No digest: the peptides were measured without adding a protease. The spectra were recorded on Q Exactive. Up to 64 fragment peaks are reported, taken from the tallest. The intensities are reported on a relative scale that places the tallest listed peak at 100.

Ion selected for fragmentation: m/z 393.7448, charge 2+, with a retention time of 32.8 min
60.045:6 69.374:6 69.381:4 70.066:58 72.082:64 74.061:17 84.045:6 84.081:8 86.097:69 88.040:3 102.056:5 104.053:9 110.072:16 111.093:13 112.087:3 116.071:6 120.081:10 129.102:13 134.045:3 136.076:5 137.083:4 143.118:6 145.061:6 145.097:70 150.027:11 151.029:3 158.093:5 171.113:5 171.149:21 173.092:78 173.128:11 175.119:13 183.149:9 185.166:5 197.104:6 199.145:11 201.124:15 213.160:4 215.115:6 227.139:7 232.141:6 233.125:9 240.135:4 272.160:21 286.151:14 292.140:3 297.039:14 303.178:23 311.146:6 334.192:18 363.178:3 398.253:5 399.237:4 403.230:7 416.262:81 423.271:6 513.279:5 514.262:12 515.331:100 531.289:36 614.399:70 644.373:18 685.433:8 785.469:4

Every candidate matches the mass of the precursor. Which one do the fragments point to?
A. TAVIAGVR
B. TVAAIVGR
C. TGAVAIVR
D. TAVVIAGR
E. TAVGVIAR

Answer: D, TAVVIAGR.

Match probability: 99%
Marked peaks:
515.33	y5
416.26	y4
173.09	b2
614.40	y6
145.10	a2
86.10	imm(L/I)
72.08	imm(V)
303.18	y3
272.16	b3
171.15	internal-VV-CO
74.06	a1
286.15	y3-NH3
175.12	y1
199.15	internal-VV
685.43	y7
143.12	internal-AV-CO
215.12	y2-NH3
232.14	y2
398.25	y4-H2O
158.09	y1-NH3
171.11	internal-AV
185.17	internal-VI-CO
213.16	internal-VI
399.24	y4-NH3
112.09	imm(R-NH3)